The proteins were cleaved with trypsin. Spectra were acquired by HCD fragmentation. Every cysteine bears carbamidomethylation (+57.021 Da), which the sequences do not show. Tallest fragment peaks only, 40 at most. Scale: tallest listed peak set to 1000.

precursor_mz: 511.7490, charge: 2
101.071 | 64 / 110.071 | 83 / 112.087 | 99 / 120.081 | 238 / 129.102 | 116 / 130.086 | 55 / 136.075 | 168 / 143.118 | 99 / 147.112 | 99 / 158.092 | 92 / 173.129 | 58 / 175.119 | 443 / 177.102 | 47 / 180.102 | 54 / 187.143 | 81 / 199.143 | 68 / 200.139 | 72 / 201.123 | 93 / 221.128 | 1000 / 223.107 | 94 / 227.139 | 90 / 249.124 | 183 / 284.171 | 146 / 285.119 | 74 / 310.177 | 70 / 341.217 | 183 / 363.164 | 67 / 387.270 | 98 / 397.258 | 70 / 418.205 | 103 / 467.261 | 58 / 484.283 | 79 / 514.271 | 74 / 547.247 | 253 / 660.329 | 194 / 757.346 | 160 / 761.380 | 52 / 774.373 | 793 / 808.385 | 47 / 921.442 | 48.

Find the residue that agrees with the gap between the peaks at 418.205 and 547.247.
The two peaks differ by 129.042; this matches glutamate (E), residue mass 129.043.

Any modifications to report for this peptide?
No, there is none to report.

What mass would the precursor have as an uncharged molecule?
The m/z less the proton mass (1.00728), all multiplied by 2, is 1021.483 Da.

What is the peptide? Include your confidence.
TFNIENER, confident

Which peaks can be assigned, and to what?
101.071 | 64 n/a / 110.071 | 83 n/a / 112.087 | 99 imm. R-NH3 / 120.081 | 238 imm. F / 129.102 | 116 n/a / 130.086 | 55 n/a / 136.075 | 168 n/a / 143.118 | 99 n/a / 147.112 | 99 n/a / 158.092 | 92 y1-NH3 / 173.129 | 58 n/a / 175.119 | 443 y1 / 177.102 | 47 n/a / 180.102 | 54 n/a / 187.143 | 81 n/a / 199.143 | 68 n/a / 200.139 | 72 n/a / 201.123 | 93 n/a / 221.128 | 1000 a2 / 223.107 | 94 n/a / 227.139 | 90 n/a / 249.124 | 183 b2 / 284.171 | 146 n/a / 285.119 | 74 n/a / 310.177 | 70 n/a / 341.217 | 183 n/a / 363.164 | 67 b3 / 387.270 | 98 n/a / 397.258 | 70 n/a / 418.205 | 103 y3 / 467.261 | 58 n/a / 484.283 | 79 n/a / 514.271 | 74 n/a / 547.247 | 253 y4 / 660.329 | 194 y5 / 757.346 | 160 y6-NH3 / 761.380 | 52 n/a / 774.373 | 793 y6 / 808.385 | 47 n/a / 921.442 | 48 y7.